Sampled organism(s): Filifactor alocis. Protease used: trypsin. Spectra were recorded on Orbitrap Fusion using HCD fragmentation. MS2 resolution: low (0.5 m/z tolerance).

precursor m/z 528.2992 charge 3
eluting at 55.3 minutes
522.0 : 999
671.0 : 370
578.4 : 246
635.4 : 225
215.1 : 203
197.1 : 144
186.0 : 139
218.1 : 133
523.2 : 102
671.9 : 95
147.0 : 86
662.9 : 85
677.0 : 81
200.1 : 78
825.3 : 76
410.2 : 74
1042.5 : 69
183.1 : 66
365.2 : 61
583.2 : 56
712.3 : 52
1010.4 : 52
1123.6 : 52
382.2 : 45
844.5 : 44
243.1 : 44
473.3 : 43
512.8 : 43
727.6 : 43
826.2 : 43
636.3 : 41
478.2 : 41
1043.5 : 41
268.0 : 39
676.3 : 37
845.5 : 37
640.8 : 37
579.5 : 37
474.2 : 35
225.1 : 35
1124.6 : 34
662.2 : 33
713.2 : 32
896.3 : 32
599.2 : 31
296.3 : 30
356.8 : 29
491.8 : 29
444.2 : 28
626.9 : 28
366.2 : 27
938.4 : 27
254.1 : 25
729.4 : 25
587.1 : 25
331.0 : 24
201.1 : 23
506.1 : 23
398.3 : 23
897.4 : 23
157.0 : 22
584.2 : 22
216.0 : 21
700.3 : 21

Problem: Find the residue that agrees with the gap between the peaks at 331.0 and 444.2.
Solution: The gap comes to 113.2. The residue that fits is leucine or isoleucine (L/I), residue mass 113.1.

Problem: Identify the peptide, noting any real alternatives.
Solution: ELANIPSREELIAK [very high, 98%]

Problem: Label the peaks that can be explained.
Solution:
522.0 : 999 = y9++
671.0 : 370 = y12++
578.4 : 246 = y10++
635.4 : 225 = y11++
215.1 : 203 = a2
197.1 : 144 = n/a
186.0 : 139 = n/a
218.1 : 133 = y2
523.2 : 102 = n/a
671.9 : 95 = n/a
147.0 : 86 = y1
662.9 : 85 = n/a
677.0 : 81 = n/a
200.1 : 78 = y2-H2O
825.3 : 76 = n/a
410.2 : 74 = b4-H2O
1042.5 : 69 = y9
183.1 : 66 = n/a
365.2 : 61 = n/a
583.2 : 56 = n/a
712.3 : 52 = n/a
1010.4 : 52 = b9
1123.6 : 52 = n/a
382.2 : 45 = n/a
844.5 : 44 = n/a
243.1 : 44 = b2
473.3 : 43 = y8++
512.8 : 43 = n/a
727.6 : 43 = y13++
826.2 : 43 = n/a
636.3 : 41 = n/a
478.2 : 41 = n/a
1043.5 : 41 = y9 M+1
268.0 : 39 = n/a
676.3 : 37 = n/a
845.5 : 37 = n/a
640.8 : 37 = n/a
579.5 : 37 = n/a
474.2 : 35 = n/a
225.1 : 35 = b2-H2O
1124.6 : 34 = n/a
662.2 : 33 = n/a
713.2 : 32 = n/a
896.3 : 32 = n/a
599.2 : 31 = n/a
296.3 : 30 = n/a
356.8 : 29 = n/a
491.8 : 29 = n/a
444.2 : 28 = y4
626.9 : 28 = n/a
366.2 : 27 = n/a
938.4 : 27 = n/a
254.1 : 25 = n/a
729.4 : 25 = n/a
587.1 : 25 = n/a
331.0 : 24 = y3
201.1 : 23 = n/a
506.1 : 23 = n/a
398.3 : 23 = n/a
897.4 : 23 = n/a
157.0 : 22 = n/a
584.2 : 22 = n/a
216.0 : 21 = n/a
700.3 : 21 = n/a

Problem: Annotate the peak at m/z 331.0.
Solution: m/z 331.0: y3, the last 3 residues (IAK), charge 1+.

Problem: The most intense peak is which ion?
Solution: The annotation at m/z 522.0 is y9++, which stands for the last 9 residues (PSREELIAK), charge 2+.

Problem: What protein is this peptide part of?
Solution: Large ribosomal subunit protein uL10 (rplJ, D6GQ78), residues 127 to 140.

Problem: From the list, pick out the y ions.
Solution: y1, y2, y3, y4, y8, y9, y10, y11, y12 and y13.